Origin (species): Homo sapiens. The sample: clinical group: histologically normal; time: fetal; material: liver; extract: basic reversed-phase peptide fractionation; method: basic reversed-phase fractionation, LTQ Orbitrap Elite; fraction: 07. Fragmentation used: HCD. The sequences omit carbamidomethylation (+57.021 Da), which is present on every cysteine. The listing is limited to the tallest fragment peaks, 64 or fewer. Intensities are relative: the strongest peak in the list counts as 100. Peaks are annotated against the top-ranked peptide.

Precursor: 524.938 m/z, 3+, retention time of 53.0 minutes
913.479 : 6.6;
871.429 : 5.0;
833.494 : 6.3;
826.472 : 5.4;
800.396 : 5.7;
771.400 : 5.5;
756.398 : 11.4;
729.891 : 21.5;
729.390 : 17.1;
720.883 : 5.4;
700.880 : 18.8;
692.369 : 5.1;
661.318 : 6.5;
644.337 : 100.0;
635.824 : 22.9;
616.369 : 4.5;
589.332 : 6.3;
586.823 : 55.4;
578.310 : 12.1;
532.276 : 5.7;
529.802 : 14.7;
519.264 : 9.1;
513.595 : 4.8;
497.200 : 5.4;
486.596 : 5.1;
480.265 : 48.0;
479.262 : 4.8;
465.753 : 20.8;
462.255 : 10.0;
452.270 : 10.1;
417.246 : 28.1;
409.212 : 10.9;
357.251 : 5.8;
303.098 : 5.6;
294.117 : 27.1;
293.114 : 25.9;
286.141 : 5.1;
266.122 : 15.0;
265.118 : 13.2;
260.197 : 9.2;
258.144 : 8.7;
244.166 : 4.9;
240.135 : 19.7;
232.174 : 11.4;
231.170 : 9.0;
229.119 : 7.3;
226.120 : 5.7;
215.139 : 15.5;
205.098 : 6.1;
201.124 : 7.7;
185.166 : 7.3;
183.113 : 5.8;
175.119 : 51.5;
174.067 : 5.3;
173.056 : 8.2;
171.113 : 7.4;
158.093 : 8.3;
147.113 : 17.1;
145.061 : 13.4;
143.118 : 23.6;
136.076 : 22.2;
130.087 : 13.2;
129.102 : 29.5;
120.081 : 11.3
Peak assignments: 175.119 y1, 417.246 y3, 532.276 y4, 661.318 y5, 409.212 y6^2, 465.753 y7^2, 529.802 y8^2, 586.823 y9^2, 644.337 y10^2, 700.880 y11^2, 729.390 y12^2, 486.596 y12^3, 173.056 b2, 286.141 b3, 158.093 y1-NH3, 800.396 y6-NH3, 913.479 y7-NH3, 578.310 y9-NH3^2, 635.824 y10-NH3^2, 692.369 y11-NH3^2, 720.883 y12-NH3^2, 497.200 b5-H2O, 145.061 a2, 258.144 a3, 519.264 precursor-NH3^3, 143.118 int(GL-CO), 171.113 int(GL), 201.124 int(LD-CO), 229.119 int(LD), 729.891 y12^2 iso1
Putative IDs:
* N[+0.9840]GLDNKLREDLER	0.99
PTMs: deamidation on N1
Elemental formula: C64H109N21O25
Bond coverage: 11 of 12
Protein's organism: Homo sapiens